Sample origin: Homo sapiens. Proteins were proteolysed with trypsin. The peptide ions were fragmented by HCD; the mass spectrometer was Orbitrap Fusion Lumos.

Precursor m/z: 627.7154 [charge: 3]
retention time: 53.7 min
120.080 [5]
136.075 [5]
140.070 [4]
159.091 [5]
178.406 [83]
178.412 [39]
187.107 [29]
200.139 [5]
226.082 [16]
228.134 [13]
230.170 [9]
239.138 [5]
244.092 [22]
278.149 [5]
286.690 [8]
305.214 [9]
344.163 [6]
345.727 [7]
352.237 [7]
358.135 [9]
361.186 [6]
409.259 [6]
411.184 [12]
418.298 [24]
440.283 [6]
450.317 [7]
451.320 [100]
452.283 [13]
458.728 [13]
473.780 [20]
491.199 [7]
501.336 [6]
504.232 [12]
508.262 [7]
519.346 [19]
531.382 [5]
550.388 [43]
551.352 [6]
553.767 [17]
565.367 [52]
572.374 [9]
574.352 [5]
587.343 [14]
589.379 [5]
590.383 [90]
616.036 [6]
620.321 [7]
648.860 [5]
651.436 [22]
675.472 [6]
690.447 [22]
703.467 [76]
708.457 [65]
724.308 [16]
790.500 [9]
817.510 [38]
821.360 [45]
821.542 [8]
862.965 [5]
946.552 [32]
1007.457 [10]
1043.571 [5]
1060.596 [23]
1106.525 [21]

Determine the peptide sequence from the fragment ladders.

For the precursor at m/z 627.7154 in charge state 3+, the neutral mass is 1880.124 Da.

y series read C-terminus first; origin at water plus a proton (19.018):
y1 451.320: +432.302 = K(+304.21)
y2 550.388: +99.068 = V
y3 651.436: +101.048 = T
y4 708.457: +57.021 = G
y5 821.542: +113.085 = L/I
Between the last y ion and the whole peptide (MH+): 1059.59 = a gap that this step does not resolve

The b series is read from the N-terminus and starts from a proton (1.007):
b1 418.298: +417.291 = L/I with the terminal +304.21
b2 519.346: +101.048 = T
b3 590.383: +71.037 = A
b4 703.467: +113.084 = L/I
b5 817.510: +114.043 = N
b6 946.552: +129.042 = E
b7 1060.596: +114.044 = N

The matching peptide is [TMTpro]-ITALNENLGTVK[TMTpro]; 1880.123 Da is its calculated mass. Note that the steps do not separate L from I.

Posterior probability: 0.99
Fragment matches: y1+ 451.320; y2+ 550.388; y3+ 651.436; y4+ 708.457; y5+ 821.542; b1+ 418.298; b2+ 519.346; b3+ 590.383; b4+ 703.467; b5+ 817.510; b6+ 946.552; b7+ 1060.596; y4-H2O+ 690.447; y4-H2O++ 345.727; b2-H2O+ 501.336; b3-H2O+ 572.374; b7-NH3+ 1043.571; a4+ 675.472; internal LN-CO 200.139; internal NE-H2O 226.082; internal LN 228.134; internal NE 244.092; internal NEN 358.135; tag ion 305.214